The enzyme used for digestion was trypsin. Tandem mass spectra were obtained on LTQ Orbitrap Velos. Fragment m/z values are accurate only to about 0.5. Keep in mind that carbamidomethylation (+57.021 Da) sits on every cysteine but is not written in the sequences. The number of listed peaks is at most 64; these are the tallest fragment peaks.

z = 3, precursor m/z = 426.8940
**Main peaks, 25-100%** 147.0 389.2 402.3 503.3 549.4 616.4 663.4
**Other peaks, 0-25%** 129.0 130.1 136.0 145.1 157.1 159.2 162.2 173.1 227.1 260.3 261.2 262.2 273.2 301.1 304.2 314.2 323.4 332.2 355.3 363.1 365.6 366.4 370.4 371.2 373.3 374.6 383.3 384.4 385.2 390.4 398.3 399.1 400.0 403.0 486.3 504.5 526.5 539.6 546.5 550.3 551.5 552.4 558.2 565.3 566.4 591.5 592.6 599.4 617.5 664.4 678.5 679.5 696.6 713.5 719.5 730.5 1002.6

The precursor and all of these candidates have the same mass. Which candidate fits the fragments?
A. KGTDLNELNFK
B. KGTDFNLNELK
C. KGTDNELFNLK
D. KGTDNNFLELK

B: KGTDFNLNELK.

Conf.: almost certain, 99%
Fragment ions:
- y1-NH3, 130.1
- y1, 147.0
- y2, 260.3
- b6^2, 332.2
- y3, 389.2
- y3+i, 390.4
- b4, 402.3
- y4-NH3, 486.3
- y4, 503.3
- b5, 549.4
- b5+i, 550.3
- y5-NH3, 599.4
- y5, 616.4
- y5+i, 617.5
- b6, 663.4
- b6+i, 664.4
- y6, 730.5